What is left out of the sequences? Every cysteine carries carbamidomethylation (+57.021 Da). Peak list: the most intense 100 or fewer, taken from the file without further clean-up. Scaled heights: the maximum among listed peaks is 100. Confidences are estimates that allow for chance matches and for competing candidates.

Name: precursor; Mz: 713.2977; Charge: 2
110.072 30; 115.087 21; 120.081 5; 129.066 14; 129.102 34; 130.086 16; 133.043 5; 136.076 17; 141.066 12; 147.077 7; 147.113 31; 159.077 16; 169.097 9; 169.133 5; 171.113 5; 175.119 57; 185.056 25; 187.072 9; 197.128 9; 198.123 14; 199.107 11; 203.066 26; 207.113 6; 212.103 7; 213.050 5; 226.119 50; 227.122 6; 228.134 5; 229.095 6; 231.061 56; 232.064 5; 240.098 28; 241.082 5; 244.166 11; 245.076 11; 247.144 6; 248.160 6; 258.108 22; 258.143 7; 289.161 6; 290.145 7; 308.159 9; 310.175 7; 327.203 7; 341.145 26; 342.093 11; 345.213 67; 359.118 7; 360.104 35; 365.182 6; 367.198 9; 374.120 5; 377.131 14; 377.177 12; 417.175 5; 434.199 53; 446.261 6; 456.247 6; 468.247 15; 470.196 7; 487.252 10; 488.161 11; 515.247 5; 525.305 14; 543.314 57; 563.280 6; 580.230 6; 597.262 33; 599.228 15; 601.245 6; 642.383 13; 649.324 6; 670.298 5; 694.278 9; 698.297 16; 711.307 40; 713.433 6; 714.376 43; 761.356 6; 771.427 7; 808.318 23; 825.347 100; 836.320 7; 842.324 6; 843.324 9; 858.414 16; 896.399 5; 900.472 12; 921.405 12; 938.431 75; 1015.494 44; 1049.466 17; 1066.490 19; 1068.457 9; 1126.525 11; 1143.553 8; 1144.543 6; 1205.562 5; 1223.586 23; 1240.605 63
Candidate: DDEQLNNYGSDR - very strong, 99%
Modifications: none
Precursor mass error: +0.3 ppm
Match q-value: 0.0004
Observed mass: 1424.581 Da
Order not shown by the fragments: none
Marked peaks:
mz,ion
136.076,immonium Y
175.119,y1
203.066,a2
213.050,b2-H2O
231.061,b2
232.064,b2 iso1
290.145,y2
342.093,b3-H2O
360.104,b3
377.177,y3
417.175,y4-NH3
434.199,y4
488.161,b4
580.230,y5-NH3
597.262,y5
601.245,b5
694.278,y6-NH3
711.307,y6
808.318,y7-NH3
825.347,y7
921.405,y8-NH3
938.431,y8
1049.466,y9-NH3
1066.490,y9

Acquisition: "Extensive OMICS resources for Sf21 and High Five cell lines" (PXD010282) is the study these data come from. Organisms in this study: Spodoptera frugiperda and Trichoplusia ni. Recorded for this sample: strain: Sf21; material: cells; extract: tryptic peptides, high pH reversed-phase prefractionated; method: MaxQuant Andromeda peak list, HCD FTMS. The enzyme used for digestion was trypsin. These are deconvoluted peaks, so an ion of higher charge, the precursor included, can appear at its 1+ m/z.